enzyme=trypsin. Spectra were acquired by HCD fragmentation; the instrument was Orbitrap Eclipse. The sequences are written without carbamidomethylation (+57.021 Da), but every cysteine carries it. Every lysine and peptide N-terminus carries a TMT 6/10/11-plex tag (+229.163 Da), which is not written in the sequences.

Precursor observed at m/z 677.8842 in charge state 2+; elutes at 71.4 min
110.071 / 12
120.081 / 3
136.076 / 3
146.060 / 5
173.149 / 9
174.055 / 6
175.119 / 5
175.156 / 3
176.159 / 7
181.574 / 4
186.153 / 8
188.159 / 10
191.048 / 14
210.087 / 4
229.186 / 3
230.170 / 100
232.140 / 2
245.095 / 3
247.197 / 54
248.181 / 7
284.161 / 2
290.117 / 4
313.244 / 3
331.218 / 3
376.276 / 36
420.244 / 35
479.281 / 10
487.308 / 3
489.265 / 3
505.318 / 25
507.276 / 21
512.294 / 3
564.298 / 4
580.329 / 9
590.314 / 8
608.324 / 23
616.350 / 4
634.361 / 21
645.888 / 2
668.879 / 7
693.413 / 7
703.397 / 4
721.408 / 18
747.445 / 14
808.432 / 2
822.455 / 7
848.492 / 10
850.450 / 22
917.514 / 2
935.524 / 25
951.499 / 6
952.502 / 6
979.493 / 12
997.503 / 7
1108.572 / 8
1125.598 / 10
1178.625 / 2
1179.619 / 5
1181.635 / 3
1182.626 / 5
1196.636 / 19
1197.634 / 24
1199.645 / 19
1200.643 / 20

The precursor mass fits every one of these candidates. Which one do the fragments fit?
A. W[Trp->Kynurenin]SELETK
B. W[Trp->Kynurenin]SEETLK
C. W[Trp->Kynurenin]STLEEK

Answer: C

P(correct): 90%
Explained peaks:
y1: 376.276
y2: 505.318
y3: 634.361
y4: 747.445
y5: 848.492
y6: 935.524
b1: 420.244
b2: 507.276
b3: 608.324
b4: 721.408
b5: 850.450
b6: 979.493
y2-H2O: 487.308
y3-H2O: 616.350
y6-H2O: 917.514
b2-H2O: 489.265
b3-H2O: 590.314
b4-H2O: 703.397
a2: 479.281
a3: 580.329
a4: 693.413
a5: 822.455
a6: 951.499
p-H2O^2: 668.879
tag ion: 230.170
a6+i: 952.502